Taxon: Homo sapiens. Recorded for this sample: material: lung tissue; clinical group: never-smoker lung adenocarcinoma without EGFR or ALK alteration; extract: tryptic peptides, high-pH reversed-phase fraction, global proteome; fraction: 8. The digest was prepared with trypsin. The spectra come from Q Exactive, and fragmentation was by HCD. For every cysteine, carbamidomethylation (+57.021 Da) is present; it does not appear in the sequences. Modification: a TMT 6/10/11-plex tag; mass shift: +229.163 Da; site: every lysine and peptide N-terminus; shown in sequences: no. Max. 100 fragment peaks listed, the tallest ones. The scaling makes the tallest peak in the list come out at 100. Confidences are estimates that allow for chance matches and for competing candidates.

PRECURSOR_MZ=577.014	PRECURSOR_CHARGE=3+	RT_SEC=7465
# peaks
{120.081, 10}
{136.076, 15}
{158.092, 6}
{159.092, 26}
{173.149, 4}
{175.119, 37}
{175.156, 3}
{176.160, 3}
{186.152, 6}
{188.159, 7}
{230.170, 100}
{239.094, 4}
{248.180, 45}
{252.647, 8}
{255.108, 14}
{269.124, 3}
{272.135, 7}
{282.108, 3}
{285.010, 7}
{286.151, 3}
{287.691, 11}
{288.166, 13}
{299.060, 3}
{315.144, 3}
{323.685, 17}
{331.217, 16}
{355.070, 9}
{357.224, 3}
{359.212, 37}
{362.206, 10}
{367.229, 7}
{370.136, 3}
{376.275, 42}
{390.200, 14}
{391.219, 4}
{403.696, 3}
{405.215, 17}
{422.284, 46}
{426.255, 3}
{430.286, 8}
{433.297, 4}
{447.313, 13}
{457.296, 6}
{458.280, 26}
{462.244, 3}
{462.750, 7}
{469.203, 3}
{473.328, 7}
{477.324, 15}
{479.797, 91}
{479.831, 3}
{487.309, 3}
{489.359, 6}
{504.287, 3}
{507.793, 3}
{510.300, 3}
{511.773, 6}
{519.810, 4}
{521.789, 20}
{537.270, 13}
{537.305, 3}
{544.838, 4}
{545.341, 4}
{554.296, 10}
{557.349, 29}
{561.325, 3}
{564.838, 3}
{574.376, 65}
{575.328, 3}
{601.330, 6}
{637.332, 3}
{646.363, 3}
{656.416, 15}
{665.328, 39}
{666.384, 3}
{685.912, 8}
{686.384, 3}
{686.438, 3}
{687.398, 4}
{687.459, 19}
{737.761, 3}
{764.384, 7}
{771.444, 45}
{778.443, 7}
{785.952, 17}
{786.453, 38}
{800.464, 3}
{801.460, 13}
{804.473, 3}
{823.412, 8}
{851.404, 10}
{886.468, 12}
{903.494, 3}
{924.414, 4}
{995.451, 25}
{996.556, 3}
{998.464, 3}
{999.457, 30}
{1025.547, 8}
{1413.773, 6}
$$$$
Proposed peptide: EVVVDDRLPTK
Estimated probability: 0.99
Competing matches: none in contention
Mods: only the fixed ones
Monoisotopic mass: 1728.0187 Da
Share of listed intensity explained: 47%
Backbone bonds with an ion: 10 of 10
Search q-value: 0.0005
Protein: Calpain-2 catalytic subunit (CAPN2, P17655)
Observed mass: 1728.020 Da
Order not shown by the fragments: none
Assigned peaks:
376.275: y1
477.324: y2
574.376: y3
287.691: y3++
687.459: y4
422.284: y5++
479.797: y6++
537.305: y7++
685.912: y10++
359.212: b1
458.280: b2
557.349: b3
656.416: b4
771.444: b5
886.468: b6
521.789: b7++
1025.547: b7-NH3
331.217: a1
430.286: a2
230.170: whole tag